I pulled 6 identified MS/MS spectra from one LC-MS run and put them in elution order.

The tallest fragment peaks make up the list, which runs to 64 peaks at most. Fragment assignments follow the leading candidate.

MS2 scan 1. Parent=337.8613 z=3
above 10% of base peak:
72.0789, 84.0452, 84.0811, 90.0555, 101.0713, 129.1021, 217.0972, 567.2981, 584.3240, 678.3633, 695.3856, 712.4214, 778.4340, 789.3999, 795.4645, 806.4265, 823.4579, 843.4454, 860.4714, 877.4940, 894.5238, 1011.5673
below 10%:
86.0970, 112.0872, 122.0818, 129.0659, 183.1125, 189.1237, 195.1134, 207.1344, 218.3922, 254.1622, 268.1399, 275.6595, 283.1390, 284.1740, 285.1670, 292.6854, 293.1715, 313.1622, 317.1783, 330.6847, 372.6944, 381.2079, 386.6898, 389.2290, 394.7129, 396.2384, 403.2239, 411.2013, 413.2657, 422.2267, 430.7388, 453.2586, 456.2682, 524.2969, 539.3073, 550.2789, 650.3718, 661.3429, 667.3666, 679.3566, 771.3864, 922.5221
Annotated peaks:
mz,ion
90.0555,y1+ +A
189.1237,y2+ +V
317.1783,y3+ +Q
413.2657,b3+ +KQR
207.1344,b3++
284.1740,b5++ +PG
695.3856,b6+ +Q
823.4579,b7+ +Q
922.5221,b8+ +V
396.2384,b3-NH3+
275.6595,b5-NH3++
678.3633,b6-NH3+
806.4265,b7-NH3+
403.2239,b7-H2O++
453.2586,b8-NH3++
795.4645,a7+
894.5238,a8+
1011.5673,precursor+
254.1622,int RP
283.1390,int PGQ
285.1670,int QR
411.2013,int PGQQ
72.0789,imm V
84.0452,imm Q-NH3
84.0811,imm K-NH3
101.0713,imm Q
112.0872,imm R-NH3
Likeliest peptide: KQRPGQQVA
Match confidence: 0.99
Chemical formula: C42H74N16O13; Mass error: -0.1 ppm; Intensity explained: 60%; Measured neutral mass: 1010.562 Da

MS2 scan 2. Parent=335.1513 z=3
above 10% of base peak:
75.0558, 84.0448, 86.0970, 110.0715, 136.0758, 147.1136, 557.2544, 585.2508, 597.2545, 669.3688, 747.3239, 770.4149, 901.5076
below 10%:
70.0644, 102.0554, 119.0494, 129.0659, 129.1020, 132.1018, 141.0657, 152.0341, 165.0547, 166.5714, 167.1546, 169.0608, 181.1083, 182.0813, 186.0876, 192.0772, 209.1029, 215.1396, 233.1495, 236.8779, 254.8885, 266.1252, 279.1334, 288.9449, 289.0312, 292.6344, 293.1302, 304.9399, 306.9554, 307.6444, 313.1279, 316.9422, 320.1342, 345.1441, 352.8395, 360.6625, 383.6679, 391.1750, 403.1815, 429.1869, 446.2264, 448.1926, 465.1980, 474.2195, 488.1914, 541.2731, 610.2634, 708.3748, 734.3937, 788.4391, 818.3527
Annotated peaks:
mz,ion
182.0813,y1+ +Y
345.1441,y2+ +Y
610.2634,y5+ +AGH
747.3239,y6+ +H
818.3527,y7+ +A
186.0876,b2+ +GQ
465.1980,y8-NH3++
169.0608,b2-NH3+
448.1926,b5-NH3+
266.1252,int HAG
403.1815,int HAGH
429.1869,int AGHY
84.0448,imm Q-NH3
110.0715,imm H
136.0758,imm Y
Likeliest peptide: GQAHAGHYY
Match confidence: 0.99
Chemical formula: C45H58N14O13; Mass error: +1.3 ppm; Intensity explained: 37%; Measured neutral mass: 1002.432 Da

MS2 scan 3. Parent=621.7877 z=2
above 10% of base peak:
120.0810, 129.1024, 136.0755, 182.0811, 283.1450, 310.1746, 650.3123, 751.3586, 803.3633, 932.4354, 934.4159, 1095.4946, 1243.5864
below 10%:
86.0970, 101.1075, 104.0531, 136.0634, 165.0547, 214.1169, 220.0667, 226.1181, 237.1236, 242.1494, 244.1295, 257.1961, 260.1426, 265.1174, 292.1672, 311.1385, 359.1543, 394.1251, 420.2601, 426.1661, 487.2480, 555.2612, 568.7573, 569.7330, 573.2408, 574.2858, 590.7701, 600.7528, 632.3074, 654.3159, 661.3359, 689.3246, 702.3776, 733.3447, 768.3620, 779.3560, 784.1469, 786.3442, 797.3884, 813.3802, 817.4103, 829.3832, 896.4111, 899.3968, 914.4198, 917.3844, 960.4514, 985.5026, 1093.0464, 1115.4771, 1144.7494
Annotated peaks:
mz,ion
182.0811,y1+ +Y
574.2858,y4+ +KYT
702.3776,y5+ +K
817.4103,y6+ +D
932.4354,y7+ +D
1095.4946,y8+ +Y
311.1385,b2+ +FY
426.1661,b3+ +D
797.3884,b6+ +DKK
960.4514,b7+ +Y
265.1174,y2-H2O+
914.4198,y7-H2O+
283.1450,a2+
244.1295,int DK
257.1961,int KK
292.1672,int KY
359.1543,int DDK
394.1251,int YDD
420.2601,int KKY
487.2480,int DDKK
101.1075,imm K
120.0810,imm F
136.0755,imm Y
Likeliest peptide: FYDDKKYTY
Match confidence: 0.99
Chemical formula: C60H79N11O18; Mass error: +0.3 ppm; Intensity explained: 50%; Measured neutral mass: 1241.561 Da

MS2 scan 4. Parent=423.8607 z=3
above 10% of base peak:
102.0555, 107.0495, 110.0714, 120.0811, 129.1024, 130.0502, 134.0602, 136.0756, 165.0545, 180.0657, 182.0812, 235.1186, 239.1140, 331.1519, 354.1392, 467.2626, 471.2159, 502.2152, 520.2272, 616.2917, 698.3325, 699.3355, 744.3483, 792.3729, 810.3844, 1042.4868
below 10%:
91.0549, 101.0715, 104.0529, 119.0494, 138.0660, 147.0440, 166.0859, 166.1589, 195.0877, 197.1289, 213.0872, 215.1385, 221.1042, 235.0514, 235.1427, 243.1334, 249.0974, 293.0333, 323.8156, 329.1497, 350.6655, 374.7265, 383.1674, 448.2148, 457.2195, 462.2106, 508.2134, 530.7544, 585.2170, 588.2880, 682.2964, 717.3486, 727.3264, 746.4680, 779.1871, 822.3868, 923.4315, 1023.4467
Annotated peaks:
mz,ion
182.0812,y1+ +Y
329.1497,y2+ +F
616.2917,y4+ +RM
744.3483,y5+ +Q
239.1140,b2+ +HT
354.1392,b3+ +D
810.3844,b7+
471.2159,b8++ +M
727.3264,y5-NH3+
221.1042,b2-H2O+
508.2134,b5-H2O+
792.3729,b7-H2O+
462.2106,b8-H2O++
101.0715,imm Q
104.0529,imm M
110.0714,imm H
120.0811,imm F
136.0756,imm Y
Likeliest peptide: HTDATQRMFY
Match confidence: 0.99
Chemical formula: C55H80N16O17S; Mass error: -0.4 ppm; Intensity explained: 46%; Measured neutral mass: 1268.560 Da

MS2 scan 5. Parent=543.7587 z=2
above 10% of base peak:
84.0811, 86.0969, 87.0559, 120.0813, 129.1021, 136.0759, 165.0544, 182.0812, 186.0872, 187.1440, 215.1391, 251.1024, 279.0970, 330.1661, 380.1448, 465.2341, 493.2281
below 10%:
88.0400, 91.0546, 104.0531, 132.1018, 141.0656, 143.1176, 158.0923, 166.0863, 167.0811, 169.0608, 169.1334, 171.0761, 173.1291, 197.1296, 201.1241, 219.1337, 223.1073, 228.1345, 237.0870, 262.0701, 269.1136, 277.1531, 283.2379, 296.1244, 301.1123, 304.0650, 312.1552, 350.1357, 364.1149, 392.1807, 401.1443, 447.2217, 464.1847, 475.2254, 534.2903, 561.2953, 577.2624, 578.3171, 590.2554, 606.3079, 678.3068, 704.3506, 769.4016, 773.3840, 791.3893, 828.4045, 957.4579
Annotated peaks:
mz,ion
182.0812,y1+ +Y
296.1244,y2+ +N
215.1391,b2+ +LT
330.1661,b3+ +D
493.2281,b4+ +Y
606.3079,b5+ +I
791.3893,b7+ +NA
279.0970,y2-NH3+
350.1357,y3-NH3+
577.2624,y5-NH3+
197.1296,b2-H2O+
312.1552,b3-H2O+
773.3840,b7-H2O+
187.1440,a2+
465.2341,a4+
578.3171,a5+
158.0923,int NA-CO
186.0872,int NA
228.1345,int IN
277.1531,int YI
380.1448,int TDY
392.1807,int DYI
86.0969,imm L/I
87.0559,imm N
88.0400,imm D
136.0759,imm Y
Likeliest peptide: LTDYINANY
Match confidence: 0.99
Chemical formula: C49H71N11O17; Mass error: -0.1 ppm; Intensity explained: 69%; Measured neutral mass: 1085.503 Da

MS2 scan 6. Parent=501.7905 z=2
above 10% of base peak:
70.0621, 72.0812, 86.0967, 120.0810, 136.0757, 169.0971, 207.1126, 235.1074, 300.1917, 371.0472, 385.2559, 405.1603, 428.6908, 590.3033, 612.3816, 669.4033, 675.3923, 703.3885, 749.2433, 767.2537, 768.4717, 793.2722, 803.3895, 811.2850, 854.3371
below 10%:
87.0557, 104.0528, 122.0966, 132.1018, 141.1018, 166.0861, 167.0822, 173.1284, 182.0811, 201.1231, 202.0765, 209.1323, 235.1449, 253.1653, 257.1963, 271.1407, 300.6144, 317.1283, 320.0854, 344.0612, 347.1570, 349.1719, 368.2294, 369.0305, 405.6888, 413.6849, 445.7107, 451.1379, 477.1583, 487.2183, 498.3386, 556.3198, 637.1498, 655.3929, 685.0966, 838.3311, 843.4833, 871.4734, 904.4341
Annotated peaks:
mz,ion
132.1018,y1+ +I
385.2559,y3+ +PR
498.3386,y4+ +L
612.3816,y5+ +N
669.4033,y6+ +G
768.4717,y7+ +V
235.1074,b2+ +AY
871.4734,b8+
368.2294,y3-NH3+
207.1126,a2+
843.4833,a8+
271.1407,int VGN
72.0812,imm V
86.0967,imm L/I
87.0557,imm N
136.0757,imm Y
Likeliest peptide: AYVGNLPRI
Match confidence: 0.99
Chemical formula: C46H75N13O12; Mass error: +0.6 ppm; Intensity explained: 48%; Measured neutral mass: 1001.566 Da

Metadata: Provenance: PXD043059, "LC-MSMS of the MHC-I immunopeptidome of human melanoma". Organism(s): Homo sapiens. Sample conditions: extract: MHC class I immunoprecipitated peptides. The peptides were analyzed without enzymatic digestion. The mass spectrometer used for acquisition was orbitrap.